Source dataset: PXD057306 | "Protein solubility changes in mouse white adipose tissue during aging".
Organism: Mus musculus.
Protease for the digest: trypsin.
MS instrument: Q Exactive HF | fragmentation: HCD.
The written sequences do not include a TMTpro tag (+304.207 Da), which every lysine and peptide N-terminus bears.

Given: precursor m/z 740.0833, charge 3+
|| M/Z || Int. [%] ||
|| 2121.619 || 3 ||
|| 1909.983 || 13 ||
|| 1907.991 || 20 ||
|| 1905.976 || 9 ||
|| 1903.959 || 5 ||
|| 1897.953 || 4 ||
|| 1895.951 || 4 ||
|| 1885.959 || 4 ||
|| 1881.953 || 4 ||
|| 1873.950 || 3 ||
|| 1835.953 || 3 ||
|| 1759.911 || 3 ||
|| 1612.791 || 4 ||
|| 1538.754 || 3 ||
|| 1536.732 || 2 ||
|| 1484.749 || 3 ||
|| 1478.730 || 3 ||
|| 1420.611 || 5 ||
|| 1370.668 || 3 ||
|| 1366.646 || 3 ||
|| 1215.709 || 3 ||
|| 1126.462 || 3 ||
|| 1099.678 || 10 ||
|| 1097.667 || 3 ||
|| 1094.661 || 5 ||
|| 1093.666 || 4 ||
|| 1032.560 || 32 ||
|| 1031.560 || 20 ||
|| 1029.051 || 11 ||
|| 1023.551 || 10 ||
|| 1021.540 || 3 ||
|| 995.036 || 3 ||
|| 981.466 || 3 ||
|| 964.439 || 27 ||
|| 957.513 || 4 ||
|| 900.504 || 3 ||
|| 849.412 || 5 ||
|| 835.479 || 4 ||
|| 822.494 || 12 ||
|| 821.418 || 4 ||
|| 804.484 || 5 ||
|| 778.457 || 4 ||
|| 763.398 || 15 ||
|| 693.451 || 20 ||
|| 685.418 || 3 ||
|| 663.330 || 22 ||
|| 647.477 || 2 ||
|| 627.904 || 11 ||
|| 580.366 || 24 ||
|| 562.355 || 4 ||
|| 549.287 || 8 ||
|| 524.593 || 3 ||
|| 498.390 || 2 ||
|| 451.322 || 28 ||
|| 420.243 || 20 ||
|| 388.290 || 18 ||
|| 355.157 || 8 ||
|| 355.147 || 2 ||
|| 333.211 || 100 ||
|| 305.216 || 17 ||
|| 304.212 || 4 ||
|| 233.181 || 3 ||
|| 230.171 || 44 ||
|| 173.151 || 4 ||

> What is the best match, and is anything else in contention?
DENWDKEIEK
Estimated confidence: confident
Other possibilities: nothing close

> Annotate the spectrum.
451.32  y_1
580.37  y_2
693.45  y_3
822.49  y_4
627.90  y_5++
685.42  y_6++
778.46  y_7++
835.48  y_8++
420.24  b_1
549.29  b_2
663.33  b_3
849.41  b_4
964.44  b_5
763.40  b_7++
562.36  y_2-H2O
804.48  y_4-H2O
821.42  a_4
305.22  tag ion

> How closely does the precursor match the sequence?
The calculated m/z equals 740.0772; accordingly, the error equals +8.2 ppm.

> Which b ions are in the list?
b1, b2, b3, b4, b5 and b7.